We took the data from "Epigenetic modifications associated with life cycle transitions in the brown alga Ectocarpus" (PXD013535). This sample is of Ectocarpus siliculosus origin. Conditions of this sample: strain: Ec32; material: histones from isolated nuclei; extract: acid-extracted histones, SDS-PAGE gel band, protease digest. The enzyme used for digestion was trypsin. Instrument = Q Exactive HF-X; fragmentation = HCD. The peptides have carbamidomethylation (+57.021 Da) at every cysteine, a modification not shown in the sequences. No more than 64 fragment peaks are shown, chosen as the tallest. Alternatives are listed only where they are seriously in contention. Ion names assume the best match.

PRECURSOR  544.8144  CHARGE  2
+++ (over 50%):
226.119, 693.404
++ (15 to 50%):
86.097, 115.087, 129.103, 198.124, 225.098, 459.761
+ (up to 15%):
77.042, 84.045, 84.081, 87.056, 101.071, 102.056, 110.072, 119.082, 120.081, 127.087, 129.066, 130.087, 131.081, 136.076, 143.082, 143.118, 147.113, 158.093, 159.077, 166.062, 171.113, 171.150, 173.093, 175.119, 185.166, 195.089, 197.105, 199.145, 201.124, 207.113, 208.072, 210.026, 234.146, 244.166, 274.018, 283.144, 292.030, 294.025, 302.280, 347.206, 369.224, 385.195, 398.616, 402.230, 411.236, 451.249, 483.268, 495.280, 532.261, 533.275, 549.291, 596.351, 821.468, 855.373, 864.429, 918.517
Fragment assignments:
y1 175.119
y3 369.224
y4 483.268
y5 596.351
y6 693.404
y6++ 347.206
y7 821.468
y7++ 411.236
y8 918.517
y8++ 459.761
y9++ 495.280
b2 171.113
y1-NH3 158.093
y8-NH3++ 451.249
a2 143.118
immonium Q-NH3 84.045
immonium L/I 86.097
immonium N 87.056
immonium Q 101.071
First choice: VAPQPLNPPR
Match confidence: near certain, 99%
Modifications: none
Cleavages seen: 8 of 9
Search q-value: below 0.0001
Source protein: Catalase (CAT, D7G1K9)
Species: Ectocarpus siliculosus
Neutral mass: 1087.614 Da
Residues whose order the peaks leave open: none